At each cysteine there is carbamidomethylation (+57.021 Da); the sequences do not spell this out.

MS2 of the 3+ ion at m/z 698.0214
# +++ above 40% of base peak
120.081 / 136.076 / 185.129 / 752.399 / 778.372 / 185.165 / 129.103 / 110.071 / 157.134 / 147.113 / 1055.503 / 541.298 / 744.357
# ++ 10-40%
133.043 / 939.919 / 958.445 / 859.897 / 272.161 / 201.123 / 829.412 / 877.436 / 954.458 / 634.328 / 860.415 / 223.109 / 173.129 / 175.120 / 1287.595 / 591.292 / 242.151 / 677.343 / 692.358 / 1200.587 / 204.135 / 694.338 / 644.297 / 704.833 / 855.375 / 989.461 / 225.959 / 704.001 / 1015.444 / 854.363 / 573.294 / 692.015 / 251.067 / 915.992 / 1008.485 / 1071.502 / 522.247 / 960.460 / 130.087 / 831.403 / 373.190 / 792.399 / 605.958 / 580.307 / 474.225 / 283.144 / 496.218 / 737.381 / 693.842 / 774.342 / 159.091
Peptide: LASYGITVSELTGDHQLCK [secure, 99%]
Molecular formula: C90H146N24O31S; Monoisotopic mass: 2091.0307 Da; Explained intensity: 38%; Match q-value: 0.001; Residues the ladder does not order: L1-A2, G5-I6, E10-L11, T12-C18
Matched peaks: y1 (147.113), y8 (958.445), y10 (1200.587), y11 (1287.595), y11²⁺ (644.297), y12²⁺ (693.842), y13²⁺ (744.357), y15²⁺ (829.412), y17²⁺ (954.458), b2 (185.129), b3 (272.161), y1-H2O (129.103), y1-NH3 (130.087), y14-NH3²⁺ (792.399), b5-H2O (474.225), a2 (157.134), parent-H2O³⁺ (692.015), imm(H) (110.071), imm(C(cam)) (133.043), imm(Y) (136.076), y12²⁺ iso1 (694.338)

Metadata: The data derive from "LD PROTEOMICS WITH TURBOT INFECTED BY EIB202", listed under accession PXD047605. Organism of origin: Scophthalmus maximus. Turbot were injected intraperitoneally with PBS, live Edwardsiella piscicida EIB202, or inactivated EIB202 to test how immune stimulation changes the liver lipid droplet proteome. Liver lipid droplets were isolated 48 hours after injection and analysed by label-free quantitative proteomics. The sample: material: liver lipid droplets; time: 48 hours post-injection; treatment: PBS injection (control). Proteins were digested with trypsin. Acquired on Q Exactive HF with HCD.